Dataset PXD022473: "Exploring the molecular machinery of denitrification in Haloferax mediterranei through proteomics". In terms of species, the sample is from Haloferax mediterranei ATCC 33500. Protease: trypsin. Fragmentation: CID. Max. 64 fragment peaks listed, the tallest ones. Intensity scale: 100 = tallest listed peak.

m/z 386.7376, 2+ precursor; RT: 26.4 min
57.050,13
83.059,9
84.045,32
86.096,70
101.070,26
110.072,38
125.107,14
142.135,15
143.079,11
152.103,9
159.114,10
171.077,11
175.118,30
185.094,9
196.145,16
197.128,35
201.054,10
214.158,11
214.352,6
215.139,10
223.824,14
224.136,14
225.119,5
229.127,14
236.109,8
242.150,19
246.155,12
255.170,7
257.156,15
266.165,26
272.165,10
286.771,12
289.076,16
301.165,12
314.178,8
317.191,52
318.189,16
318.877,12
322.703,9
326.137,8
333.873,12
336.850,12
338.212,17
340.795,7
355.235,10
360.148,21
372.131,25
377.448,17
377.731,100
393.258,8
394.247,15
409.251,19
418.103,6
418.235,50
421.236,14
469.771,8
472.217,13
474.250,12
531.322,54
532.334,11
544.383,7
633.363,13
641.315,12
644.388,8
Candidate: QLLTAAR - high, 99%
Mods: none; Precursor error: +0.5 ppm; Explained intensity: 54%; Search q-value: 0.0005; Protein match: ABC transporter substrate-binding protein (livK, I3R5L9); Residues the ladder does not order: none
Labelled peaks:
377.731	parent-H2O++
86.096	imm. L/I
531.322	y5
317.191	y3
418.235	y4
197.128	int. LT-H2O
84.045	imm. Q-NH3
175.118	y1
101.070	a1
266.165	y5++
242.150	b2
338.212	b3-NH3
257.156	y5-H2O++
224.136	b2-H2O
229.127	y2-NH3
246.155	y2
214.158	a2
143.079	int. AA
355.235	b3
215.139	int. LT
322.703	y6++